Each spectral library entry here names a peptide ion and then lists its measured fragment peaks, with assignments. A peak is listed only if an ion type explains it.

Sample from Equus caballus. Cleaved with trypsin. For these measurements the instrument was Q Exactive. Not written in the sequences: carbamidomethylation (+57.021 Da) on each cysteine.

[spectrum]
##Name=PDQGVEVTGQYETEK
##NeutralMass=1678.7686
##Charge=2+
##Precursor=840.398
peak_mz, relative abundance, label
101.072, 589, imm Q
129.103, 232, y1-H2O
136.076, 245, imm Y
147.114, 560, y1
213.088, 999, b2
341.147, 644, b3
377.205, 419, y3
398.169, 594, b4
669.312, 376, y5
854.385, 490, y7
955.440, 638, y8
1183.553, 713, y10
P(correct): 0.99